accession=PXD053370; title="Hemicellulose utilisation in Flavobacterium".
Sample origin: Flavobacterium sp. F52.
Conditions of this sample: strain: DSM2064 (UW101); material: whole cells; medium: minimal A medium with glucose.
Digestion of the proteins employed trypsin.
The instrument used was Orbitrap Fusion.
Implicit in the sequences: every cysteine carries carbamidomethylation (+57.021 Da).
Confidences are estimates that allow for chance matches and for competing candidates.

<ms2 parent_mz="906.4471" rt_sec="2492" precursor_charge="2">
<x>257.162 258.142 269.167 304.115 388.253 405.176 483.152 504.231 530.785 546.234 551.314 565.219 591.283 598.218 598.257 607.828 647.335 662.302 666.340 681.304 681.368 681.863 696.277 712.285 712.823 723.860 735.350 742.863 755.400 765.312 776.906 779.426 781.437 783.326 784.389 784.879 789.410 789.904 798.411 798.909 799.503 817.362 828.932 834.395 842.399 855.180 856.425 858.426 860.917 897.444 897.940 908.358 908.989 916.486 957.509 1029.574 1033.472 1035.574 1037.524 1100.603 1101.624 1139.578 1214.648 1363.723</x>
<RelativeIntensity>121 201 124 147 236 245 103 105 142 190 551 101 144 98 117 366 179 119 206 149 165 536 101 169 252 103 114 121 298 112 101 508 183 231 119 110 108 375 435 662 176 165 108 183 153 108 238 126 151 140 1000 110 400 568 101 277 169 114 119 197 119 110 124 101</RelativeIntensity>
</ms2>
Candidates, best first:
1. TDSFFNALHLDYLQK - confident, 99%
Modified residues: none
Molecular formula: C84H122N20O25
Monoisotopic mass: 1810.8890 Da
Backbone bonds with an ion: 11 of 14
Precursor neutral mass: 1810.880 Da
Residues whose order the peaks leave open: T1-D2, L13-K15
Peak annotations: 258.142: y2-17, 304.115: b3, 388.253: y3, 551.314: y4, 598.257: b5, 607.828: y10^2+, 666.340: y5, 681.368: y11^2+, 712.285: b6, 712.823: b12^2+, 765.312: b7-18, 779.426: y6, 783.326: b7, 789.410: y13-18^2+, 789.904: y13-17^2+, 798.411: y13^2+, 798.909: y13^2+ isotope, 897.444: precursor-18^2+, 897.940: precursor-17^2+, 916.486: y7, 1029.574: y8, 1033.472: b9, 1100.603: y9, 1214.648: y10